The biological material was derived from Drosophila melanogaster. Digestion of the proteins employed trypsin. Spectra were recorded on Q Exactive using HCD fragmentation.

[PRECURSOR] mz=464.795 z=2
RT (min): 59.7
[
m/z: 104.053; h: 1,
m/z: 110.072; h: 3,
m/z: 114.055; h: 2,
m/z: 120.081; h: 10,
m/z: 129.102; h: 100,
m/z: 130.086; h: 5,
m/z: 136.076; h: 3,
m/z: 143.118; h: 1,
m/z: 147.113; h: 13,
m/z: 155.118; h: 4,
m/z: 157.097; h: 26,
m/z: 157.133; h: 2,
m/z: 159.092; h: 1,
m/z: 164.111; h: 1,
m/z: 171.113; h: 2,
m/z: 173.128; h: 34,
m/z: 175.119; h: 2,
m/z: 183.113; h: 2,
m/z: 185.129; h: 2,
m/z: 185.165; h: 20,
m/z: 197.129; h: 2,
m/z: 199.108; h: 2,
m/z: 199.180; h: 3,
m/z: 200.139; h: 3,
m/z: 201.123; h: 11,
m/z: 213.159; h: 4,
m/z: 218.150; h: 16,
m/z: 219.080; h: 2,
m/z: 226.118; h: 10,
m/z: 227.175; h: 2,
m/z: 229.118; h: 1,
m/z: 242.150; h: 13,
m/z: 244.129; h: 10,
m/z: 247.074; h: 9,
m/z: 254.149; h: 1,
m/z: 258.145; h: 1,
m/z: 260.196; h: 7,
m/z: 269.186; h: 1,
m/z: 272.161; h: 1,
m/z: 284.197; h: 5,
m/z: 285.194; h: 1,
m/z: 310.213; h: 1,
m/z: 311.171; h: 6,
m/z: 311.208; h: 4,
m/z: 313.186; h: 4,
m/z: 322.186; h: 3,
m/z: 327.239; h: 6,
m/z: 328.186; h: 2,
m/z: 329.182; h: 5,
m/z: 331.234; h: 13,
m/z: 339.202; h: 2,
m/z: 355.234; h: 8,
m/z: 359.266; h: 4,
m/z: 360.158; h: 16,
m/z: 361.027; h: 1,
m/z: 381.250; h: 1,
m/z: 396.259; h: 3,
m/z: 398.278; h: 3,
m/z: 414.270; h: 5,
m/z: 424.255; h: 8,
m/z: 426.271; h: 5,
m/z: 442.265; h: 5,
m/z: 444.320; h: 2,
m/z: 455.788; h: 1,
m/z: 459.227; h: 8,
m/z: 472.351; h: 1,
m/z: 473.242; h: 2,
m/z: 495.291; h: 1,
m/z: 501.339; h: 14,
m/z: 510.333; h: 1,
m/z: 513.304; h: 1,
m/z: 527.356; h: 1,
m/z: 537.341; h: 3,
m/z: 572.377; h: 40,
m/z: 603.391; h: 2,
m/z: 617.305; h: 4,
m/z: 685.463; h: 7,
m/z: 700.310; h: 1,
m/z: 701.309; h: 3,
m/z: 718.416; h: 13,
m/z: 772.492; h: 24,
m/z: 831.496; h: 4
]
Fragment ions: y1 +K at 147.11 | y2 +A at 218.15 | y3 +L at 331.23 | y4 +L at 444.32 | y5 +G at 501.34 | y6 +A at 572.38 | y7 +I at 685.46 | y8 +S at 772.49 | b2 +GV at 157.10 | b3 +S at 244.13 | y1-NH3 at 130.09 | y2-H2O at 200.14 | y2-NH3 at 201.12 | b3-H2O at 226.12 | b4-H2O at 339.20 | a2 at 129.10 | precursor-H2O++ at 455.79 | internal GL-CO at 143.12 | internal IA-CO at 157.13 | internal GL at 171.11 | internal IA at 185.13 | internal LL-CO at 199.18 | internal LL at 227.18 | internal IAG at 242.15 | internal SIA-H2O at 254.15 | internal SIA at 272.16 | internal GLL at 284.20 | internal SIAG at 329.18 | internal IAGL at 355.23
ID: GVSIAGLLAK
ID confidence: confident
Not ruled out: none found
Elemental formula: C42H77N11O12
Monoisotopic mass: 927.5753 Da
Bonds covered: 8 of 9
Neutral mass: 927.575 Da
Residues the ladder does not order: G1-V2